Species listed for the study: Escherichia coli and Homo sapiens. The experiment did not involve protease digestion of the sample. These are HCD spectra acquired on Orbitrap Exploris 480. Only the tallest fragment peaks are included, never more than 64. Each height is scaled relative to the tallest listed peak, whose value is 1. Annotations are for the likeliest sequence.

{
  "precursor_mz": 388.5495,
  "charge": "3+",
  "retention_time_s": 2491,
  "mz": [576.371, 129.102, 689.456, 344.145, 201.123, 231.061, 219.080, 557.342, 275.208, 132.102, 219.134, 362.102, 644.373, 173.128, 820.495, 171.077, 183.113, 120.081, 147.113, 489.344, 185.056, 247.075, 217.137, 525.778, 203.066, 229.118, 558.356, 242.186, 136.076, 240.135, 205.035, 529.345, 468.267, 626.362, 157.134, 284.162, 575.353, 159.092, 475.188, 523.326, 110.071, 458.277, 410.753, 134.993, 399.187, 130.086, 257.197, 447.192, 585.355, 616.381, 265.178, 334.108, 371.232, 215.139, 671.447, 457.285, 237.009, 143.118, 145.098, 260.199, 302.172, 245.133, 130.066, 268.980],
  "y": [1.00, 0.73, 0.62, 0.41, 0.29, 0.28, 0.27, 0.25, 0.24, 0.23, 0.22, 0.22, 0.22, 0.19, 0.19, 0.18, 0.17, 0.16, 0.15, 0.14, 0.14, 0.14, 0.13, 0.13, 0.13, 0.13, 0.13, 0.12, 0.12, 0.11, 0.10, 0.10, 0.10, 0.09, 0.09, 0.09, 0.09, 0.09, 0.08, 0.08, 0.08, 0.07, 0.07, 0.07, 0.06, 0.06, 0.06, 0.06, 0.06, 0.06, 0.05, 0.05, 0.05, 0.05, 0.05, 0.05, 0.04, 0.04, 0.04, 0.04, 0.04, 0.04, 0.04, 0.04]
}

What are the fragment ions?
147.11 y1, 275.21 y2, 489.34 y4, 576.37 y5, 689.46 y6, 820.50 y7, 410.75 y7^2, 468.27 y8^2, 525.78 y9^2, 229.12 b2, 344.15 b3, 475.19 b4, 129.10 y1-H2O, 130.09 y1-NH3, 257.20 y2-H2O, 558.36 y5-H2O, 671.45 y6-H2O, 201.12 a2, 447.19 a4, 284.16 int. IST-H2O, 302.17 int. IST, 362.10 int. DDM

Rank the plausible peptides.
LDDMISTLKK (confidence 0.99)

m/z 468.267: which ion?
Peak m/z 468.267 -> y8^2: the last 8 residues (DMISTLKK), charge 2+.